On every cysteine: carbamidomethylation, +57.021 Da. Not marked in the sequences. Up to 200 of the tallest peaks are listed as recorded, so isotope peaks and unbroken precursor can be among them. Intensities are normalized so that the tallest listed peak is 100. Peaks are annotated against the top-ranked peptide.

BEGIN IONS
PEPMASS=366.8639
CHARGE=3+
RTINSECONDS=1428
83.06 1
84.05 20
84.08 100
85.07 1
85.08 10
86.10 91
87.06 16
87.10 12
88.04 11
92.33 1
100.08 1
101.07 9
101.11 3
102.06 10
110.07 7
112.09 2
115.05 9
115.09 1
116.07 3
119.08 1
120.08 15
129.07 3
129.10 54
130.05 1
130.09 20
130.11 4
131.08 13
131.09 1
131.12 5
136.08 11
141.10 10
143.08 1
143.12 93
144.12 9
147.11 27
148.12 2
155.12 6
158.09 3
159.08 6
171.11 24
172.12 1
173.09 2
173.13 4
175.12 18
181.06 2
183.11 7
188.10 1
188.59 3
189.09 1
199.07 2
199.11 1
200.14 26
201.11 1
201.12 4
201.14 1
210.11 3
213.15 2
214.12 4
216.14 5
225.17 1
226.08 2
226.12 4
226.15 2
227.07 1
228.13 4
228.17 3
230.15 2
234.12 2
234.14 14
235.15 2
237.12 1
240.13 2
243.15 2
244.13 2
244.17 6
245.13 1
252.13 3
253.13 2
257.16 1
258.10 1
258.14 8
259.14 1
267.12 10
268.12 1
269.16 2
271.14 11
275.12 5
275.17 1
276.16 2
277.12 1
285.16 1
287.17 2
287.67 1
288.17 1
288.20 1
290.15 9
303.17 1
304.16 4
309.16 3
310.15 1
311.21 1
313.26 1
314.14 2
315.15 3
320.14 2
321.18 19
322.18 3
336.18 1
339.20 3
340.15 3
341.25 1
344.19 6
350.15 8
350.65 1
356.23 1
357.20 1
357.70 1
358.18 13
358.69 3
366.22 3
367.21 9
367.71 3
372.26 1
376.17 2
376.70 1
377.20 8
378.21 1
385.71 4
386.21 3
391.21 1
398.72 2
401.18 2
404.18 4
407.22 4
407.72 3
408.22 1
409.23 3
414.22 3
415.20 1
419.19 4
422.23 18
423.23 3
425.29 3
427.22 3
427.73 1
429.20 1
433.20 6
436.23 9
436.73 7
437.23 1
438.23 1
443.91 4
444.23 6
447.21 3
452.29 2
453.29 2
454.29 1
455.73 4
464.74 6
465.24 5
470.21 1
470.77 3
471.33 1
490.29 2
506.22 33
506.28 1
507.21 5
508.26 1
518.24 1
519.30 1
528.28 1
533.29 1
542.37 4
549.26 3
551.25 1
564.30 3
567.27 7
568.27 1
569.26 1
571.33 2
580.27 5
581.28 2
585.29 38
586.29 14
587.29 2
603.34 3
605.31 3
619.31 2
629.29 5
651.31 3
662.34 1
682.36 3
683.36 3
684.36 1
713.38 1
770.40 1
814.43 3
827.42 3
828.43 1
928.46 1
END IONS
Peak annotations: 147.11 = y1, 237.12 = y3 2+, 358.18 = y5 2+, 814.43 = y6, 407.72 = y6 2+, 928.46 = y7, 464.74 = y7 2+, 171.11 = b2, 285.16 = b3, 129.10 = y1-H2O, 130.09 = y1-NH3, 398.72 = y6-H2O 2+, 455.73 = y7-H2O 2+, 143.12 = a2, 257.16 = a3, 569.26 = internal-ELYY, 84.05 = E-H2O immonium, 84.08 = K-NH3 immonium, 86.10 = L/I immonium, 87.06 = N immonium, 101.11 = K immonium, 102.06 = E immonium, 136.08 = Y immonium, 85.08 = K-NH3 immonium M+1, 87.10 = L/I immonium M+1, 130.11 = y1-H2O M+1, 131.09 = y1-NH3 M+1, 144.12 = a2 M+1, 148.12 = y1 M+1, 172.12 = b2 M+1, 358.69 = y5 2+ M+1, 408.22 = y6 2+ M+1, 465.24 = y7 2+ M+1
Putative IDs:
1) VANVELYYK [0.25]
Measured neutral mass: 1097.570 Da

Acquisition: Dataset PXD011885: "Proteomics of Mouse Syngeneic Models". Source species: Mus musculus. Experimental condition: strain: LLCsr; tumor type: lung cancer; extract: membrane-enriched fraction. Digestion protease: trypsin. Instrument and fragmentation method: Q Exactive, HCD.